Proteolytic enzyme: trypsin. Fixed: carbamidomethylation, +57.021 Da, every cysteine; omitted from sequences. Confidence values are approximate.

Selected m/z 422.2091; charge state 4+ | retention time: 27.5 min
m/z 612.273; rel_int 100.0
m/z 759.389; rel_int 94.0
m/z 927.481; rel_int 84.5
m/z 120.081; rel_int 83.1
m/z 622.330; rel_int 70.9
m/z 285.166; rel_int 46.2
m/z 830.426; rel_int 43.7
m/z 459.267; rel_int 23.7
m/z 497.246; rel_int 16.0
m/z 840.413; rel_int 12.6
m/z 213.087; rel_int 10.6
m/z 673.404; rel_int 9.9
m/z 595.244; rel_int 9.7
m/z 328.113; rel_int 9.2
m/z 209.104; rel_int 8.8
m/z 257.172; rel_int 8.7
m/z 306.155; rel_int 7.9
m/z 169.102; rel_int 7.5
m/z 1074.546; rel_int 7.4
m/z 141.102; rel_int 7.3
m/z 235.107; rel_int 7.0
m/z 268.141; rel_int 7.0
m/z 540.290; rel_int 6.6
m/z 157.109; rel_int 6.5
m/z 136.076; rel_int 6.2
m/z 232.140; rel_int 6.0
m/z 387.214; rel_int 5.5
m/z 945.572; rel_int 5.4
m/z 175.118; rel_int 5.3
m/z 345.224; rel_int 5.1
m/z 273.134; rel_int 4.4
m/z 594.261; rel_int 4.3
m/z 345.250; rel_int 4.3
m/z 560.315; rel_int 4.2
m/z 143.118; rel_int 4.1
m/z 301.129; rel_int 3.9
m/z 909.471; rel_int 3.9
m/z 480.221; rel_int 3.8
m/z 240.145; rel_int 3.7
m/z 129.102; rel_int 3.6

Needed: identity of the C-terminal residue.
R = arginine.

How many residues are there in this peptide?
Length: 14 residues.

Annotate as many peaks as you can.
y1 +R at 175.118, y2 +G at 232.140, y3 +L at 345.224, y4 +N at 459.267, y5 +Y at 622.330, y6 +H at 759.389, y7 +A at 830.426, y8 +P at 927.481, y9 +F at 1074.546, b2 +RQ at 285.166, b4 +PD at 497.246, b5 +D at 612.273, y1-H2O at 157.109, b2-NH3 at 268.141, b4-NH3 at 480.221, b5-H2O at 594.261, b5-NH3 at 595.244, a2 at 257.172, internal AH at 209.104, internal PD at 213.087, internal HY-CO at 273.134, internal HY at 301.129, internal PAH at 306.155, internal PDD at 328.113, immonium F at 120.081, immonium Y at 136.076

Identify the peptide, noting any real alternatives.
RQPDDFPAHYNLGR
Reliability: secure

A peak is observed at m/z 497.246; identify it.
m/z 497.246 is identified as b4, representing the first 4 residues (RQPD), charge 1+.

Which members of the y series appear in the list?
y1, y2, y3, y4, y5, y6, y7, y8 and y9.

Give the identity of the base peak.
Peak m/z 612.273 -> b5: the first 5 residues (RQPDD), charge 1+.